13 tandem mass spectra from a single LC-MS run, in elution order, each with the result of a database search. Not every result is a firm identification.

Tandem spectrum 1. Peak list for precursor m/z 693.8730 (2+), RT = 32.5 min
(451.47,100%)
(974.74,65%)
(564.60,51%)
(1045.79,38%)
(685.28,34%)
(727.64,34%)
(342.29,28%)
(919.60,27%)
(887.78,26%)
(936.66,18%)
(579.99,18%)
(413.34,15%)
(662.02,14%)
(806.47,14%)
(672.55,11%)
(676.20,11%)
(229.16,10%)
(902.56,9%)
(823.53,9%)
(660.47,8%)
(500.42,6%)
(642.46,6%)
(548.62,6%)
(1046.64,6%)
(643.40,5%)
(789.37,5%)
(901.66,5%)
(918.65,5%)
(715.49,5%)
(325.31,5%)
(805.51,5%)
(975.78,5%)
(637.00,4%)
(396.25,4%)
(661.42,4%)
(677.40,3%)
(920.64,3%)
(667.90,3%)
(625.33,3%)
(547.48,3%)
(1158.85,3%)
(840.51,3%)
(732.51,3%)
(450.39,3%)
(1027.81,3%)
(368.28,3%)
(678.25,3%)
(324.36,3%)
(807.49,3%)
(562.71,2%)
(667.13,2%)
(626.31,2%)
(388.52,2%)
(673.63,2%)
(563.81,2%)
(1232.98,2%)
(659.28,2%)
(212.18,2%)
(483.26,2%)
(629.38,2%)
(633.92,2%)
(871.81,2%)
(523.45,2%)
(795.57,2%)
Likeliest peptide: NNLASC(cam)YLK(tmtpro)
Certainty: very high
Next best: n/a
Formula: C54[13C]7H100N14[15N]2O18S
Neutral mass: 1385.731 Da
Peak assignments: 451.47 (y1); 974.74 (y5); 564.60 (y2); 1045.79 (y6); 685.28 (parent-H2O^2); 727.64 (y3); 342.29 (b3); 919.60 (b8-NH3); 887.78 (y4); 936.66 (b8); 579.99 (y7^2); 413.34 (b4); 806.47 (b7-NH3); 229.16 (b2); 823.53 (b7); 660.47 (b6); 500.42 (b5); 642.46 (b6-H2O); 1046.64 (y6 M+1); 918.65 (b8-H2O); 325.31 (b3-NH3); 805.51 (b7-H2O); 975.78 (y5 M+1); 637.00 (y8^2); 661.42 (b6 M+1); 920.64 (b8-NH3 M+1); 547.48 (y2-NH3); 1158.85 (y7); 1027.81 (y6-H2O); 324.36 (b3-H2O); 807.49 (b7-NH3 M+1); 212.18 (b2-NH3); 523.45 (y6^2)

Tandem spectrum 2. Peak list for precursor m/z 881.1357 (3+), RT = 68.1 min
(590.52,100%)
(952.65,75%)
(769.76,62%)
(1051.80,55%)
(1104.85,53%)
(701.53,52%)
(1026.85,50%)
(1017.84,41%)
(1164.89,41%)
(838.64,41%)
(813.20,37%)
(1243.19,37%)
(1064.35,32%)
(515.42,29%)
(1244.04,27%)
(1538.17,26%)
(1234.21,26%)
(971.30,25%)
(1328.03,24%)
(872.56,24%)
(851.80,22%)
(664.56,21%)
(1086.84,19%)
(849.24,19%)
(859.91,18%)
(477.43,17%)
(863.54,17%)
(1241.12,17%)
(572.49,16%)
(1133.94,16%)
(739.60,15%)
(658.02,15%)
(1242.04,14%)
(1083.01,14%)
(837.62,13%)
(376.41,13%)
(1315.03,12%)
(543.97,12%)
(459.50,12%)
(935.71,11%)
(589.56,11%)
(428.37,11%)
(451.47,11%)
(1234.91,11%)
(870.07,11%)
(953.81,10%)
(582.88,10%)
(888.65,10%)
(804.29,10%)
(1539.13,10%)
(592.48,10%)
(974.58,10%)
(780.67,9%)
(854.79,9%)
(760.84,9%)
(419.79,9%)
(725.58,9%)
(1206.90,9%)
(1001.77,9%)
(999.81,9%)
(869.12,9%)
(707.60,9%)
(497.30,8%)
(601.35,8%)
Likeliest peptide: (tmtpro)-ATIPSNESPLYLVNHGESGPVR
Certainty: very high
Next best: n/a
Formula: C110[13C]7H186N30[15N]2O37
From protein: Protein transport protein Sec24D (SEC24D, O94855)
Neutral mass: 2640.385 Da
Peak assignments: 590.52 (b3); 952.65 (y9); 769.76 (y14^2); 1051.80 (y10); 1104.85 (b8); 701.53 (y7); 1026.85 (y19^2); 1017.84 (b7); 1164.89 (y11); 838.64 (y8); 813.20 (y15^2); 1064.35 (b17^2); 515.42 (y5); 1538.17 (y14); 971.30 (b15^2); 1328.03 (y12); 664.56 (y12^2); 1086.84 (b8-H2O); 1133.94 (y21^2); 739.60 (b11^2); 376.41 (b1); 1315.03 (b10); 459.50 (b2-H2O); 935.71 (y9-NH3); 428.37 (y4); 953.81 (y9 M+1); 888.65 (b6); 804.29 (y15-H2O^2); 1539.13 (y14 M+1); 760.84 (y14-H2O^2); 999.81 (b16^2 or b7-H2O)

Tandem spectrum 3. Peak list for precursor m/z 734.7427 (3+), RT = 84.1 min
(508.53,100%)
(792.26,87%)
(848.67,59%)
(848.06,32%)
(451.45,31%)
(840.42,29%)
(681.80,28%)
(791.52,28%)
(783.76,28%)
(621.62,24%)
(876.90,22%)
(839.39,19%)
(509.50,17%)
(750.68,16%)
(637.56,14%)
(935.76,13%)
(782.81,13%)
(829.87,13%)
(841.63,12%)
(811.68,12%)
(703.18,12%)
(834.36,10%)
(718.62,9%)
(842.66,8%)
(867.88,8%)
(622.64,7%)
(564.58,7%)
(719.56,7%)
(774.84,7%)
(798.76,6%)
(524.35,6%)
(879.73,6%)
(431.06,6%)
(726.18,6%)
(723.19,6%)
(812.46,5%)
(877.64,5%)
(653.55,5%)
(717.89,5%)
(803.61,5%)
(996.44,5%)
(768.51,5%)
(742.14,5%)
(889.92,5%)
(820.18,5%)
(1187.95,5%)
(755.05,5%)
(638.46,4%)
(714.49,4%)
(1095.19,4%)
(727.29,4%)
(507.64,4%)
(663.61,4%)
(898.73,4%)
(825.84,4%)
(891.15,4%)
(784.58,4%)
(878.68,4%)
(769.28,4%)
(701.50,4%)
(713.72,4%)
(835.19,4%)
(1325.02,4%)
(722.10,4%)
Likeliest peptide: SHTVVIGFGPSELQELGK(tmtpro)
Certainty: very high
Next best: n/a
Formula: C93[13C]7H161N23[15N]2O30
From protein: Outer kinetochore KNL1 complex subunit KNL1 (KNL1, Q8NG31)
Neutral mass: 2201.206 Da
Peak assignments: 508.53 (y2); 848.06 (b16^2); 451.45 (y1); 840.42 (y13^2); 681.80 (y10^2); 791.52 (b15^2); 783.76 (y12^2); 621.62 (y3); 876.90 (b17^2); 509.50 (y2 M+1); 750.68 (y4); 637.56 (b6); 622.64 (y3 M+1); 524.35 (b5); 755.05 (y11^2); 638.46 (b6 M+1); 898.73 (b9)

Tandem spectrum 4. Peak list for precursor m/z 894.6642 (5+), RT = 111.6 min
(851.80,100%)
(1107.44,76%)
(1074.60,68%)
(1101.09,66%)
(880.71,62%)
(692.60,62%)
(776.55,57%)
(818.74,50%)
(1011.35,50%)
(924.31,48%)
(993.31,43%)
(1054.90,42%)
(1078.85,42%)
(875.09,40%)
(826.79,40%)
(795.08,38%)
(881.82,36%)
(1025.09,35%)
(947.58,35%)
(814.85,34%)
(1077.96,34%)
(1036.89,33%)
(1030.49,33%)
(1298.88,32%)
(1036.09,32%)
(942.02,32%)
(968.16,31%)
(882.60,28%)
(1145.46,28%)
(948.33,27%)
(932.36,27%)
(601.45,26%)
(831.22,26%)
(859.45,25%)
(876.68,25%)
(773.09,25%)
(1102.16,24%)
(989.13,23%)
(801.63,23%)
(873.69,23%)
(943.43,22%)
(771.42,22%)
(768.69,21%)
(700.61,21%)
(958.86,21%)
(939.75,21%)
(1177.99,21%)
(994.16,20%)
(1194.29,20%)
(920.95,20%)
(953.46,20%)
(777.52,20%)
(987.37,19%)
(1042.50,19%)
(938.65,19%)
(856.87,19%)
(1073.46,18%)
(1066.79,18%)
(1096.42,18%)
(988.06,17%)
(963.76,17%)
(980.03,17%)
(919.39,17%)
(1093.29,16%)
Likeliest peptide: (tmtpro)-LNEDIFIVDQHATDEK(tmtpro)YNFEMLQQHTVLQGQR isolated at M+1
Certainty: high
Next best: n/a
Formula: C185[13C]14H309N49[15N]4O61S
From protein: Mismatch repair endonuclease PMS2 (PMS2, P54278)
Neutral mass: 4468.285 Da (M+1 peak)
Peak assignments: 1107.44 (y25^3); 1074.60 (y24^3); 776.55 (b4); 1054.90 (b21^3); 826.79 (b16^3); 1036.09 (y23^3); 968.16 (b19^3); 601.45 (y5); 801.63 (y7); 700.61 (y6); 958.86 (b14^2); 1194.29 (y27^3); 777.52 (b4 M+1); 938.65 (y8); 1066.79 (y9)

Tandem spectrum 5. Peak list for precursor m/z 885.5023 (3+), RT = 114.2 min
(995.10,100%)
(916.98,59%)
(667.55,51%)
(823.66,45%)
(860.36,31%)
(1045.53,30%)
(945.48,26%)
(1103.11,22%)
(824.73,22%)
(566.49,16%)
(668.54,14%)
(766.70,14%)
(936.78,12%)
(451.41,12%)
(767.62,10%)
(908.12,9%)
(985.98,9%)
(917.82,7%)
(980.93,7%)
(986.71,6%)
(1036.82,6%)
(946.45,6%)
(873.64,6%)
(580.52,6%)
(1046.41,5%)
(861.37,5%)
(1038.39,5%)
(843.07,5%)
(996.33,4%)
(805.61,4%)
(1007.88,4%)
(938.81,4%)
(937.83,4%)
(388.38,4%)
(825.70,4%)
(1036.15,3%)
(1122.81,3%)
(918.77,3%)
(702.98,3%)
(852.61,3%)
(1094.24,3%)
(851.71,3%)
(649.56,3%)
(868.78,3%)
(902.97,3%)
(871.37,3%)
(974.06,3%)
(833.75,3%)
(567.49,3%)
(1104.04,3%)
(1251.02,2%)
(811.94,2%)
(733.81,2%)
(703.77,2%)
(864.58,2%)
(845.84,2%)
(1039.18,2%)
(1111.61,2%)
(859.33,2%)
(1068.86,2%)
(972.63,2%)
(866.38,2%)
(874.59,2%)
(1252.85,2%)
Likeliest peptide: FK(tmtpro)PGVISEELQDALGVTDK(tmtpro)
Certainty: very high
Next best: n/a
Formula: C107[13C]14H198N24[15N]4O37
From protein: Zinc finger CCHC domain-containing protein 8 (ZCCHC8, Q6NZY4)
Neutral mass: 2653.485 Da
Peak assignments: 916.98 (b14^2); 667.55 (y3); 823.66 (y5); 860.36 (b13^2); 1045.53 (b17^2); 945.48 (b15^2); 566.49 (y2); 668.54 (y3 M+1); 766.70 (y4); 936.78 (y6); 451.41 (y1); 985.98 (b16-H2O^2); 580.52 (b2); 1038.39 (y17^2); 1007.88 (y7); 937.83 (y6 M+1); 1122.81 (y8); 833.75 (b5); 567.49 (y2 M+1)

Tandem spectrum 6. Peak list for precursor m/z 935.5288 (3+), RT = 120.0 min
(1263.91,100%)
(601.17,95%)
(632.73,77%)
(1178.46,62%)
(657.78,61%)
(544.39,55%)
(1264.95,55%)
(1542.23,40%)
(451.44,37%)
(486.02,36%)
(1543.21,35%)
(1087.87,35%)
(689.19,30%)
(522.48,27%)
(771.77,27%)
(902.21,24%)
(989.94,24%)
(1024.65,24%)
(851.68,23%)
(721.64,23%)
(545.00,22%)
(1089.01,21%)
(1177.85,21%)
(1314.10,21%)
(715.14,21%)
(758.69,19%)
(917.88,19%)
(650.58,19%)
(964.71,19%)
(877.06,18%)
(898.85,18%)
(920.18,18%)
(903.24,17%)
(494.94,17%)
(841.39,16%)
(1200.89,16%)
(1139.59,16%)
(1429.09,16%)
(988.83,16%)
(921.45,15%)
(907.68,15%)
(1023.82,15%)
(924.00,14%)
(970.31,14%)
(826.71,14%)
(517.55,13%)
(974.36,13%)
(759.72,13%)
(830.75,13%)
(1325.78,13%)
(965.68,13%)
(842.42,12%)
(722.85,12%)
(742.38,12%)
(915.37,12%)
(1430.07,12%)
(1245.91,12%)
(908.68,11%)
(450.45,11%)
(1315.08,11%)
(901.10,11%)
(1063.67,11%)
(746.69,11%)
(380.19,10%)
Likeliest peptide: (tmtpro)-LVGQGASAVLLDLPN(deam)SGGEAQAK(tmtpro)
Certainty: low
Next best: (tmtpro)-LVGQGASAVLLDLPNSGGEAQ(deam)AK(tmtpro) - very low
From protein: 3-hydroxyacyl-CoA dehydrogenase type-2 (HSD17B10, Q99714)
Neutral mass: 2803.565 Da
Peak assignments (first sequence): 1263.91 (y10); 601.17 (b10^2); 632.73 (y10^2 or y3-H2O); 657.78 (b11^2); 1264.95 (y10 M+1); 1542.23 (b13); 451.44 (y1); 1543.21 (b13 M+1); 1087.87 (b9); 689.19 (y11^2); 522.48 (y2); 771.77 (b13^2); 721.64 (y4); 1089.01 (b9 M+1); 1177.85 (b22^2); 1314.10 (b11); 715.14 (b12^2); 917.88 (b7); 650.58 (y3); 964.71 (y7); 1200.89 (b10); 1429.09 (b12); 988.83 (b8); 921.45 (b16^2); 907.68 (y6); 1023.82 (y18^2); 517.55 (b2); 830.75 (b6); 965.68 (y7 M+1); 1430.07 (b12 M+1); 1245.91 (y10-H2O); 1315.08 (b11 M+1); 746.69 (y12^2)

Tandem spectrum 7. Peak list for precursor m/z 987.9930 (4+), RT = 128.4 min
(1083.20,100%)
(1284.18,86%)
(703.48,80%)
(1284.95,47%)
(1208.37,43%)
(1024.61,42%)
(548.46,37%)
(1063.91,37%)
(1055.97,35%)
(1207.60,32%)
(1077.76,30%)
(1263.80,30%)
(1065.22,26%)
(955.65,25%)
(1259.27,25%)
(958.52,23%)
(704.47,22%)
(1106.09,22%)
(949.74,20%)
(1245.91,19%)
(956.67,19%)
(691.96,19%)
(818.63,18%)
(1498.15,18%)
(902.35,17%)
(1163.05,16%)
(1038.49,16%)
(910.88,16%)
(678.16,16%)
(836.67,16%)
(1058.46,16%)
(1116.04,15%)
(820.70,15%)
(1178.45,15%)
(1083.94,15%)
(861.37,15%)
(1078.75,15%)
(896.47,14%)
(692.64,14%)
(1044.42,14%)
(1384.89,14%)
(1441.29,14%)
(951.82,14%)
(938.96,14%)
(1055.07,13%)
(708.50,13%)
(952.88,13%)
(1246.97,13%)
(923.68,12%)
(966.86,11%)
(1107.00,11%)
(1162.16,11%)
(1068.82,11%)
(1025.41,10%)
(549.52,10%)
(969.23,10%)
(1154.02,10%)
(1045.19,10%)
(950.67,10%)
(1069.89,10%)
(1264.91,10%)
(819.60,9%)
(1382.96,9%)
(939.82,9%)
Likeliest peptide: (tmtpro)-LWSEEQPAHPLQ(deam)VGAVYLGEEELLHDPMGQDR
Certainty: high
Next best: n/a
Formula: C169[13C]7H267N43[15N]2O56S
From protein: Thioredoxin domain-containing protein 15 (TXNDC15, Q96J42)
Neutral mass: 3947.943 Da
Peak assignments: 1083.20 (b26^3); 1284.18 (y23^2); 703.48 (y6); 1024.61 (b16^2); 1077.76 (b6); 1065.22 (y19^2); 955.65 (y8); 704.47 (y6 M+1); 949.74 (b5); 1245.91 (b8); 956.67 (y8 M+1); 818.63 (y7); 1498.15 (b24^2); 1163.05 (b18^2); 820.70 (b4); 1078.75 (b6 M+1); 1384.89 (b22^2); 951.82 (y16^2); 1246.97 (b8 M+1); 1068.82 (y9); 1154.02 (b18-H2O^2); 950.67 (b5 M+1); 819.60 (y7 M+1); 1382.96 (b9)

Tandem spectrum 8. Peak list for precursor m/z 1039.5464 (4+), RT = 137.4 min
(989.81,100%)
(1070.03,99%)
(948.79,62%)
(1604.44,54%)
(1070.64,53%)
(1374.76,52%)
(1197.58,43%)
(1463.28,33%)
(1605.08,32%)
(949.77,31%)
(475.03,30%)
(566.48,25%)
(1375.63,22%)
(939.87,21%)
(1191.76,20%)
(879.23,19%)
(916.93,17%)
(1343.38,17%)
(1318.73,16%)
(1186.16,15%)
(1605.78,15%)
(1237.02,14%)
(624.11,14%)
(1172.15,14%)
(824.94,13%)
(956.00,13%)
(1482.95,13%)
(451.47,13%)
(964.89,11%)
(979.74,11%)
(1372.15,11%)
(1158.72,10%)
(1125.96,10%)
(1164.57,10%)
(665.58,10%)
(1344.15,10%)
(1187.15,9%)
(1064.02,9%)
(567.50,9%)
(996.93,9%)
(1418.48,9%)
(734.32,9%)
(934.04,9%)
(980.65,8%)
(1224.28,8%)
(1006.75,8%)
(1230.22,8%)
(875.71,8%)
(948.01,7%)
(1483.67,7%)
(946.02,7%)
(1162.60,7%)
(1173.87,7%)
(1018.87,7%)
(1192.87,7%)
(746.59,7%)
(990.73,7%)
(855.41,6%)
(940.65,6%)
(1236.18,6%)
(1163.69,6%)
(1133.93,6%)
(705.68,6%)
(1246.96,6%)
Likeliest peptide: (tmtpro)-GN(deam)LSSLEQIYGLENSK(tmtpro)EYLSENEPWVDK(tmtpro)
Certainty: low
Next best: (tmtpro)-GNLSSLEQIYGLEN(deam)SK(tmtpro)EYLSENEPWVDK(tmtpro) - very low
Neutral mass: 4154.156 Da
Peak assignments (first sequence): 948.79 (y5); 1604.44 (b23^2); 1374.76 (b19^2); 949.77 (y5 M+1); 475.03 (y5^2); 566.48 (y2); 1191.76 (y7); 1237.02 (b17^2); 1172.15 (b16^2); 956.00 (b15^2); 1482.95 (b21^2); 451.47 (y1); 665.58 (y3); 567.50 (y2 M+1); 1418.48 (b20^2); 1006.75 (b7); 1173.87 (y7-H2O); 1192.87 (y7 M+1); 746.59 (b5-H2O)

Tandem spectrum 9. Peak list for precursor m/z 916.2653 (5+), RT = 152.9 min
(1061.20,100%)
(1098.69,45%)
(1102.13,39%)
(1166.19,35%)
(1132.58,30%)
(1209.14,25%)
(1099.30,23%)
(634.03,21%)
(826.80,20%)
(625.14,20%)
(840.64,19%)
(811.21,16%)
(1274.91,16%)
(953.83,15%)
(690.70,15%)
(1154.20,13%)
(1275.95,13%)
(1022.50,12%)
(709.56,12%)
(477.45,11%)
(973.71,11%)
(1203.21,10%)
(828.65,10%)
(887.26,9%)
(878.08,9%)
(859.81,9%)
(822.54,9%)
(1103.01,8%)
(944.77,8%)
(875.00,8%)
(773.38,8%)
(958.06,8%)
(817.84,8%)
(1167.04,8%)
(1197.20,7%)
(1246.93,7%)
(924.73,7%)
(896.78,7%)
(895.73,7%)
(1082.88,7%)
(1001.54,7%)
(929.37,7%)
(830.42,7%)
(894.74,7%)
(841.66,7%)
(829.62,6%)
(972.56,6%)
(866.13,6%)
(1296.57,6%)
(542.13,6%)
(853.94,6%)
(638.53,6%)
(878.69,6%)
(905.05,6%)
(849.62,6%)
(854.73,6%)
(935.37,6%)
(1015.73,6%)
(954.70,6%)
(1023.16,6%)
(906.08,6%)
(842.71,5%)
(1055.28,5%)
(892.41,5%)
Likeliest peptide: (tmtpro)-FQEMIETTLDM(ox)DQVENHEFLVK(tmtpro)PSFDPNLSELR isolated at M+1
Certainty: moderate
Next best: (tmtpro)-FQEM(ox)IETTLDMDQVENHEFLVK(tmtpro)PSFDPNLSELR isolated at M+1 - very low
Neutral mass: 4576.290 Da (M+1 peak)
Peak assignments (first sequence): 840.64 (b4); 1274.91 (y11); 953.83 (b5); 1275.95 (y11 M+1); 1022.50 (y23^3); 709.56 (b3); 477.45 (b5^2); 828.65 (y7); 822.54 (b4-H2O); 841.66 (b4 M+1); 829.62 (y7 M+1); 954.70 (b5 M+1)

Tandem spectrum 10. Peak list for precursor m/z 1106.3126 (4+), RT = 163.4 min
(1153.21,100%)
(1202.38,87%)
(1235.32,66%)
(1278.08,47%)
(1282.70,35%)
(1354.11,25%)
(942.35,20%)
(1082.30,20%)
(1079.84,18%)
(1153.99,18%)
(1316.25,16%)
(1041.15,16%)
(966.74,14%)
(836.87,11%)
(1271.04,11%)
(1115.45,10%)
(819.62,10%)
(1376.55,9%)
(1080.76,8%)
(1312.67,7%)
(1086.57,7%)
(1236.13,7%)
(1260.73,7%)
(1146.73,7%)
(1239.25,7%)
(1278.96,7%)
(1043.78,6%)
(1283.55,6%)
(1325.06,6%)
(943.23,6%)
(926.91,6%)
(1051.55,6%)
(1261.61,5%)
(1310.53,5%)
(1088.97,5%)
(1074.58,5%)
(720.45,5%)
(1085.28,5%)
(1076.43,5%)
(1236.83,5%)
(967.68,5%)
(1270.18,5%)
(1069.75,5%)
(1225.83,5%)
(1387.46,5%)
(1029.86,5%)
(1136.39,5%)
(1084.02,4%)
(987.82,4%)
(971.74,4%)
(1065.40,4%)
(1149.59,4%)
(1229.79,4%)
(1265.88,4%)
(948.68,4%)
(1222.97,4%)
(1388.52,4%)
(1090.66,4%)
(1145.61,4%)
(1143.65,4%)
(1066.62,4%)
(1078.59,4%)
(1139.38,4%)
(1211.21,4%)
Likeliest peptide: (tmtpro)-RVLPC(cam)IPSEEWPN(deam)PPTLQEAGLSHTEVLFVQDLTDE
Certainty: low
Next best: (tmtpro)-RVLPC(cam)IPSEEWPNPPTLQEAGLSHTEVLFVQDLTDE isolated at M+1 - very low; (tmtpro)-RVLPC(cam)IPSEEWPNPPTLQ(deam)EAGLSHTEVLFVQDLTDE - very low
Neutral mass: 4421.221 Da
Peak assignments (first sequence): 1153.21 (b28^3); 1235.32 (b30^3); 1278.08 (b31^3); 1354.11 (b33^3); 1079.84 (y9); 1316.25 (b32^3); 966.74 (y8); 836.87 (b11^2); 1115.45 (b27^3); 819.62 (y7); 1376.55 (y25^2); 1080.76 (y9 M+1); 1043.78 (b6); 720.45 (y6); 967.68 (y8 M+1); 948.68 (y8-H2O)

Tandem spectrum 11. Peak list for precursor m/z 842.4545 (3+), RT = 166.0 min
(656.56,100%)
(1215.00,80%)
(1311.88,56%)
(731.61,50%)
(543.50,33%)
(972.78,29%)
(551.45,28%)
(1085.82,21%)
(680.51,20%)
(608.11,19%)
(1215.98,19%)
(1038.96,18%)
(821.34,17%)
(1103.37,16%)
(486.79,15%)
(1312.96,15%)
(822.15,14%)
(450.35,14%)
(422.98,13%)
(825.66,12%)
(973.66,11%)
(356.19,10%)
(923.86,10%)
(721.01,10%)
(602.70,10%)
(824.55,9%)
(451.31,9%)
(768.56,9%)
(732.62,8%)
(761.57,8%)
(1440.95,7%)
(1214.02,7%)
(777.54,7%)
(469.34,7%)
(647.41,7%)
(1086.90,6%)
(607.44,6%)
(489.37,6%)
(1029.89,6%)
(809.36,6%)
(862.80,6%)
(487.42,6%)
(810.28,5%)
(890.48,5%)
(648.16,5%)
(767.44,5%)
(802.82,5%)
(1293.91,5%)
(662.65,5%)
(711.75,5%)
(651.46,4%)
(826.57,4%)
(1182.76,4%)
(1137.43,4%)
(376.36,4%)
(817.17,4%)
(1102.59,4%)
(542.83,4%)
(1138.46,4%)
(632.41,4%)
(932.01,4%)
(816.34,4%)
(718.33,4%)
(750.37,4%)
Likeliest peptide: unassigned
Neutral mass: 2524.342 Da

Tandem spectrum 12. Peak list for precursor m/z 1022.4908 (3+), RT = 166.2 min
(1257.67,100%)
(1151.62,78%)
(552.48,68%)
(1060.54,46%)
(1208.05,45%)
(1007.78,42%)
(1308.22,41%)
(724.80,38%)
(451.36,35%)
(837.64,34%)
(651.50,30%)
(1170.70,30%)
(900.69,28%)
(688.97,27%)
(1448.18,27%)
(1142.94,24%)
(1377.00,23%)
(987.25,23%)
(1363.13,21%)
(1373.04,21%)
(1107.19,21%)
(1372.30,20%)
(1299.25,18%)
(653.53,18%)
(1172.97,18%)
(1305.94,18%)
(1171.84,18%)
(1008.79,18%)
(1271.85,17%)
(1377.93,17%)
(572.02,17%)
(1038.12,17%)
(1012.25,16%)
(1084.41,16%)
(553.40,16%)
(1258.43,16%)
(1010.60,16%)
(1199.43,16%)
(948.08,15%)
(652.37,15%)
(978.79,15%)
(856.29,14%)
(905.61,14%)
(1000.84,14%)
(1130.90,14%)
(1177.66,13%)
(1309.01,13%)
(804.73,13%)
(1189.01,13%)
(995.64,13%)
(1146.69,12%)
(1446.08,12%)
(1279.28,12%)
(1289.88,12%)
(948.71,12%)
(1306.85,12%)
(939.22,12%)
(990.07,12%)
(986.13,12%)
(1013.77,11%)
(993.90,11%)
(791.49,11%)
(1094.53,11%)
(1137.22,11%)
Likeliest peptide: (tmtpro)-GEFYVIEYAAC(cam)DATYN(deam)EIVTFER
Certainty: very low
Next best: n/a
Neutral mass: 3064.451 Da
Peak assignments: 1257.67 (b19^2); 1151.62 (b17^2); 552.48 (y4); 1208.05 (b18^2); 1308.22 (b20^2); 724.80 (b10^2); 451.36 (y3); 651.50 (y5); 900.69 (b5); 1142.94 (b7 or b17-H2O^2); 1377.00 (b9); 1373.04 (b21-H2O^2); 1305.94 (b8); 1377.93 (b9 M+1); 553.40 (y4 M+1); 1199.43 (b18-H2O^2); 948.08 (b14^2); 652.37 (y5 M+1); 804.73 (b11^2); 1306.85 (b8 M+1); 939.22 (b14-H2O^2); 1013.77 (b6)

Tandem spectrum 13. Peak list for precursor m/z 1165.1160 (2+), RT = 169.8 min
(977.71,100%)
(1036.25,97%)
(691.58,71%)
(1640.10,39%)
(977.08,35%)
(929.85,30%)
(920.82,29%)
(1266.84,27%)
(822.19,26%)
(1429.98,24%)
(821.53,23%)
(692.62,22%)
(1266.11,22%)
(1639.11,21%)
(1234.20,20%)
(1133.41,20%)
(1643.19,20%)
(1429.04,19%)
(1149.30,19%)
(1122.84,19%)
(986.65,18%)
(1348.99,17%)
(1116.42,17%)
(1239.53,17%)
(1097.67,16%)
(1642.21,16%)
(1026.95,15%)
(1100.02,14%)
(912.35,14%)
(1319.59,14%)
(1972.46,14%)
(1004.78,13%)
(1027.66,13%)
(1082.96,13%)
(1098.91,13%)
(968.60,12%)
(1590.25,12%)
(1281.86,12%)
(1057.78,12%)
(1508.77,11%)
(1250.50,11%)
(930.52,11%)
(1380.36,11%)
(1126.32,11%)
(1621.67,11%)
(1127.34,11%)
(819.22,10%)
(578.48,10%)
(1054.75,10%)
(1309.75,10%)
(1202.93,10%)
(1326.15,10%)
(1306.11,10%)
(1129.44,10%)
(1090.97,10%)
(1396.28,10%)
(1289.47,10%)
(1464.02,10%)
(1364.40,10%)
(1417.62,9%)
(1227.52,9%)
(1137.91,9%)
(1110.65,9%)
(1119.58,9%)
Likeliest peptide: (tmtpro)-ATTLPTDFNYNVDTLVQL
Certainty: low
Next best: n/a
Neutral mass: 2328.217 Da
Peak assignments: 691.58 (b4); 692.62 (b4 M+1); 1266.11 (b9); 1639.11 (y14); 1643.19 (b12 M+1); 1429.04 (b10); 986.65 (b7-H2O); 1642.21 (b12); 1004.78 (b7); 578.48 (b3); 1326.15 (y11)

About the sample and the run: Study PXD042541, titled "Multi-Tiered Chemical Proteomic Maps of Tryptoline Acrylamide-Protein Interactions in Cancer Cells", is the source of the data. Species sampled: Homo sapiens. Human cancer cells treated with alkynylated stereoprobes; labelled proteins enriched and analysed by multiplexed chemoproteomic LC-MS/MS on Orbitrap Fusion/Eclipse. Sample details: strain: Ramos; material: cells. Proteins were subjected to digestion with trypsin. Fragmentation by CID. Fragment m/z values are accurate only to about 0.5.